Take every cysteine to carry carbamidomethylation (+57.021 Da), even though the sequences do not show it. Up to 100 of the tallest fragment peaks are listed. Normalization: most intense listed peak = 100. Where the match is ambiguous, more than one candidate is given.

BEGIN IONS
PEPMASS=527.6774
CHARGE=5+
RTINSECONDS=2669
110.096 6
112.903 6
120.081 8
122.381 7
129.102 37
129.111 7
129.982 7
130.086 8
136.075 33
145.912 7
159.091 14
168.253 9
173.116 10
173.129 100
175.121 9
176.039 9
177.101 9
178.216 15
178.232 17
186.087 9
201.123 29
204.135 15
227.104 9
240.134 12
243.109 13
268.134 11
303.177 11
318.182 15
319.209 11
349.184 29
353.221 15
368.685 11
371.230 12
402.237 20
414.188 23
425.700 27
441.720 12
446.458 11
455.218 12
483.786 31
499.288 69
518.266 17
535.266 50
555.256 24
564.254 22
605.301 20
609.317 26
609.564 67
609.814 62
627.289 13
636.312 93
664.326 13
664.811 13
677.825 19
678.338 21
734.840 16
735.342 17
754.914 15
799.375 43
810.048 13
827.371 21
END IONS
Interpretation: TVPERFHCVGGSVQNPEKIPPTGK [fairly high]
Modified residues: only the fixed ones | Formula: C115H184N34O35S | Monoisotopic mass: 2633.3384 Da | Explained intensity: 29% | Backbone bonds with an ion: 6 of 23 | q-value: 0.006 | Organism: Mus musculus | Measured neutral mass: 2633.351 Da | Stretches of unproven order: T1-V2, P3-V9, G10-N15, P16-I19, P21-T22, G23-K24
Matched peaks:
173.129 a2
499.288 y5
129.102 y1-H2O
483.786 y9^2+
201.123 b2
555.256 b9-NH3^2+
402.237 y4
204.135 y2
754.914 y15^2+
353.221 internal-EKI-H2O
371.230 internal-EKI
120.081 imm(F)
130.086 y1-NH3

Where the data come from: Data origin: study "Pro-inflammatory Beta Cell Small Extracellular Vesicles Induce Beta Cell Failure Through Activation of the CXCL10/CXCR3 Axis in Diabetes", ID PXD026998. Material from Mus musculus was analysed. Experimental condition: strain: MIN6; material: small extracellular vesicles from beta cells; treatment: pro-inflammatory cytokines. The proteins had been digested by trypsin. Instrument used: Orbitrap Fusion Lumos. Fragmentation used: HCD.